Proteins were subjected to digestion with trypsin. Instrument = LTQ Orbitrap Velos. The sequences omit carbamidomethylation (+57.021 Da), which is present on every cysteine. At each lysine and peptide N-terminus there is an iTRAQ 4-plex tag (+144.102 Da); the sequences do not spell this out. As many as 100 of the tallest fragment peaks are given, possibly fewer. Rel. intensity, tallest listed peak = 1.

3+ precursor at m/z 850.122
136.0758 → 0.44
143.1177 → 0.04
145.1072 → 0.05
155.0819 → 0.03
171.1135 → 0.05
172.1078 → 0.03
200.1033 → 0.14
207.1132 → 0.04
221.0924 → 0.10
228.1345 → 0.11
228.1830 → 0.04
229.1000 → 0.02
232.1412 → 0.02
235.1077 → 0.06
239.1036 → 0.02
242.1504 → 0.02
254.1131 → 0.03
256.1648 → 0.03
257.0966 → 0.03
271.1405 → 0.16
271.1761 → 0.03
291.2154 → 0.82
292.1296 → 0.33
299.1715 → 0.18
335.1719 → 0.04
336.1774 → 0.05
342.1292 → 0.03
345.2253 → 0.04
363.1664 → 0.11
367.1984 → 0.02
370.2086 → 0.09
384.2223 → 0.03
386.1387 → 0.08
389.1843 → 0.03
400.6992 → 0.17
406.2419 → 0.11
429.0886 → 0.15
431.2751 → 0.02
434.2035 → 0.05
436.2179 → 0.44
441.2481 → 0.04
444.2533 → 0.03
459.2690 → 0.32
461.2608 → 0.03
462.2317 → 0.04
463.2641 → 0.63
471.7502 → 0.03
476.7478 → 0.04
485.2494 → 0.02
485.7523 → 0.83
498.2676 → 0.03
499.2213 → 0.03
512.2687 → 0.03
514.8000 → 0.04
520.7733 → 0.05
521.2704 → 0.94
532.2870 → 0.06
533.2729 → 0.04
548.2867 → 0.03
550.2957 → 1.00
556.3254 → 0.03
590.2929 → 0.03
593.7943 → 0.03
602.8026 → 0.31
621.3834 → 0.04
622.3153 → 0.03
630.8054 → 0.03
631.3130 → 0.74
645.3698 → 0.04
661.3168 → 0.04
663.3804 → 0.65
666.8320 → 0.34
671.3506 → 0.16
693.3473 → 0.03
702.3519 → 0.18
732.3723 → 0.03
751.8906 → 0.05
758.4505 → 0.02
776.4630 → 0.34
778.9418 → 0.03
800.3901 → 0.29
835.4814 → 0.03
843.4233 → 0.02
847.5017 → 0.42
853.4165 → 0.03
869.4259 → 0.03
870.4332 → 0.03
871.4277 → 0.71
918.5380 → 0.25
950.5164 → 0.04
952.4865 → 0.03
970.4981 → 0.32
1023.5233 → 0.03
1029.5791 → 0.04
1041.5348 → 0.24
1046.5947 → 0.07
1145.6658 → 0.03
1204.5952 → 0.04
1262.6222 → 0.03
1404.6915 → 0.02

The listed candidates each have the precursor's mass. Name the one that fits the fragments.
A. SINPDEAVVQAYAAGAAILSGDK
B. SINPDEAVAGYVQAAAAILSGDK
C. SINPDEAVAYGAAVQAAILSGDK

It is C, SINPDEAVAYGAAVQAAILSGDK.

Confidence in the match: very strong, 99%
Annotated peaks: {"y1": 291.2154, "y2": 406.2419, "y3": 463.2641, "y4": 550.2957, "y5": 663.3804, "y6": 776.4630, "y7": 847.5017, "y8": 918.5380, "y9": 1046.5947, "y10": 1145.6658, "b1": 232.1412, "b2": 345.2253, "b3": 459.2690, "b4": 556.3254, "b5": 671.3506, "b6": 800.3901, "b7": 871.4277, "b8": 970.4981, "b9": 1041.5348, "b10": 1204.5952, "y4-H2O": 532.2870, "y4-NH3": 533.2729, "y5-H2O": 645.3698, "y6-H2O": 758.4505, "y9-NH3": 1029.5791, "y9-H2O^2": 514.8000, "b7-H2O": 853.4165, "b8-H2O": 952.4865, "b9-H2O": 1023.5233, "a3": 431.2751, "internal AV-CO": 143.1177, "internal AV": 171.1135, "internal QA-CO": 172.1078, "internal QA": 200.1033, "internal AY-CO": 207.1132, "internal YG": 221.0924, "internal IN": 228.1345, "internal AY": 235.1077, "internal AVA": 242.1504, "internal AAI": 256.1648, "internal QAA": 271.1405, "internal AYG": 292.1296, "internal AVQ": 299.1715, "internal PDE": 342.1292, "internal AYGA": 363.1664, "internal AAVQ": 370.2086, "internal QAAI": 384.2223, "immonium Y": 136.0758}